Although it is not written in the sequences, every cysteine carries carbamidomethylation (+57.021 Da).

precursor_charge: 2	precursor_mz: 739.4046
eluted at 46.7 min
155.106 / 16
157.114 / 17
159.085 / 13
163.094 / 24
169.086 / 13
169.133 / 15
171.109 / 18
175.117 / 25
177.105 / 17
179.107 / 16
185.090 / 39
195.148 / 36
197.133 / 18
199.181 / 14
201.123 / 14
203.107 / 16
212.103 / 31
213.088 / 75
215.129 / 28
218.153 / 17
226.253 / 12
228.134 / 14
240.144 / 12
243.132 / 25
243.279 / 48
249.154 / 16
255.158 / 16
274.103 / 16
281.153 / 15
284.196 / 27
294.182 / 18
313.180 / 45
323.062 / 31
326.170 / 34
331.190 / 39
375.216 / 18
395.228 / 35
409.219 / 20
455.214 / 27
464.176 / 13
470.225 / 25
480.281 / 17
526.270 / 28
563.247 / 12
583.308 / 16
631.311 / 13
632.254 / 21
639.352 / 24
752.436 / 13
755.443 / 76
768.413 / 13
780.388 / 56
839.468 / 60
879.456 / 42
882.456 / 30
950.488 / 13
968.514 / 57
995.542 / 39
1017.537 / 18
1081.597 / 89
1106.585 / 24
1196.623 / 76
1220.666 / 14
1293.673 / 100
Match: LAPDLESLLMTFK (0.99)
Mods: none; Calculated mass: 1476.7898 Da; Precursor error: +3.3 ppm; Matched intensity: 31%; Cleavages seen: 10 of 12; Protein match: YbaK/aminoacyl-tRNA synthetase-associated domain-containing protein (LOC112295266, A0A2K1J209); Protein positions: 282-294
Marked peaks: 1293.673 y11; 1081.597 y9; 1196.623 y10; 839.468 y7; 968.514 y8; 395.228 y3; 326.170 int PDL; 526.270 y4; 455.214 int PDLE; 639.352 y5; 294.182 y2; 752.436 y6

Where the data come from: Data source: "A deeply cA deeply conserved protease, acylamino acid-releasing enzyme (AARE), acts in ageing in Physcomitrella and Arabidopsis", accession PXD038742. Sample conditions: organism: Physcomitrella patens. The protease used was trypsin. Acquisition instrument: Q Exactive.